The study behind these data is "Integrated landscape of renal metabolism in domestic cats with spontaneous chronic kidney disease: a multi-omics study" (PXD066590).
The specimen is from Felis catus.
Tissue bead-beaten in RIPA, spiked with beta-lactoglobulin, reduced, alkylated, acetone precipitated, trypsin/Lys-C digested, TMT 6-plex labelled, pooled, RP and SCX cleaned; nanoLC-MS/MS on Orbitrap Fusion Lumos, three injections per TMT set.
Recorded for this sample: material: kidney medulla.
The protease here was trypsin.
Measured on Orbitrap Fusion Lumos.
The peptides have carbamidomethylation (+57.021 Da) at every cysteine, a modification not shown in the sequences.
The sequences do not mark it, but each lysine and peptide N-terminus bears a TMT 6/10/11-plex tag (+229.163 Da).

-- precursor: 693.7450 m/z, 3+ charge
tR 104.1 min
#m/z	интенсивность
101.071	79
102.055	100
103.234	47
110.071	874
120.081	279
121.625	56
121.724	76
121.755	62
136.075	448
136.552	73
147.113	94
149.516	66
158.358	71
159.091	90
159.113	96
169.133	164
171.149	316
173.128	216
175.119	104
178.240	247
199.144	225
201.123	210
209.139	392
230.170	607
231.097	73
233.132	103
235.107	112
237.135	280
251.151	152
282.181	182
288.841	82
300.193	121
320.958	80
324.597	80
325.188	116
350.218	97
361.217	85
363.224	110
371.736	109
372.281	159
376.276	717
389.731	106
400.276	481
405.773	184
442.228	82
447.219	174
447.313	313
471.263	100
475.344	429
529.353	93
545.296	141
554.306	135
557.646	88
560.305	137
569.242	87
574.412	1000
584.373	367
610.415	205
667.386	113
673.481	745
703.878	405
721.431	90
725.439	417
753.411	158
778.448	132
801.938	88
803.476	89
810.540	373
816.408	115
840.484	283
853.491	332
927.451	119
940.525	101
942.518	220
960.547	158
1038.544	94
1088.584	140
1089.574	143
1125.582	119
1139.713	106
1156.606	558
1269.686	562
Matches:
  GIPLDQSSELHVVVK (0.99)
Modified residues: only the fixed ones | Explained intensity: 59% | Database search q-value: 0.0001 | Protein match: C2 domain-containing protein (DYSF, A0ABI7XT33) | Residues: 57-71 | Measured neutral mass: 2078.213 Da | Residues whose order the peaks leave open: G1-I2, P3-L4, S8-E9
Peak identities:
Q immonium	101.071
E immonium	102.055
H immonium	110.071
internal VV-CO	171.149
internal VV	199.144
internal HV-CO	209.139
cleaved tag	230.170
internal HV	237.135
internal LH	251.151
internal LHV	350.218
a2	372.281
y1	376.276
b2	400.276
y5++	405.773
y2	475.344
y3	574.412
b4	610.415
y4	673.481
b11++	703.878
b5	725.439
b12++	753.411
y5	810.540
y13++	840.484
b6	853.491
b7	940.525
b9	1156.606
b10	1269.686